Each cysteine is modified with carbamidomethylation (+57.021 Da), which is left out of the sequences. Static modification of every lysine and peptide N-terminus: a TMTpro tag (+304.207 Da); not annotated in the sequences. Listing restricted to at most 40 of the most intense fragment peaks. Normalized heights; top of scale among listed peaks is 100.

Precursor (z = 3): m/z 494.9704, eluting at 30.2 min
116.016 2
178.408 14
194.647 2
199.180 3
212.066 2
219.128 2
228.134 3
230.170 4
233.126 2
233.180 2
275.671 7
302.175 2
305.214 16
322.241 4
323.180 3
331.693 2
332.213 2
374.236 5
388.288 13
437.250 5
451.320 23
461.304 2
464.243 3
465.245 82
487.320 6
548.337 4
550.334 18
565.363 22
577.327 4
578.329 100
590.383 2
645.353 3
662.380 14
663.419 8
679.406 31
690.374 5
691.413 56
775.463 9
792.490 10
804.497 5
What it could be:
- CIIINNK [99%]
Chemical formula: C53[13C]14H117N13[15N]4O17S
Precursor error: +0.6 ppm
Explained intensity: 81%
Precursor neutral mass: 1481.889 Da
Residues whose order the peaks leave open: none
Ion assignments:
116.016 2 none
178.408 14 none
194.647 2 none
199.180 3 none
212.066 2 none
219.128 2 none
228.134 3 int(IN)
230.170 4 none
233.126 2 none
233.180 2 none
275.671 7 none
302.175 2 none
305.214 16 intact tag
322.241 4 none
323.180 3 none
331.693 2 y(3)-NH3^2
332.213 2 none
374.236 5 none
388.288 13 none
437.250 5 a(1)
451.320 23 y(1)
461.304 2 none
464.243 3 none
465.245 82 b(1)
487.320 6 none
548.337 4 y(2)-NH3
550.334 18 a(2)
565.363 22 y(2)
577.327 4 none
578.329 100 b(2)
590.383 2 none
645.353 3 none
662.380 14 y(3)-NH3
663.419 8 a(3)
679.406 31 y(3)
690.374 5 none
691.413 56 b(3)
775.463 9 y(4)-NH3
792.490 10 y(4)
804.497 5 b(4)

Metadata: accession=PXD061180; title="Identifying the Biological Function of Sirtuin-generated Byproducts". Origin (species): Homo sapiens. Sample details: strain: HCT116; material: cell lysate; extract: soluble fraction after 48-58 °C heat gradient; multiplexed treatments: water control, O-acetyl-ADP-ribose, ADP-ribose, nicotinamide, NAD, AMP (1 mM each). For digestion, trypsin was used. Mass spectrometer Orbitrap Fusion Lumos, fragmentation HCD.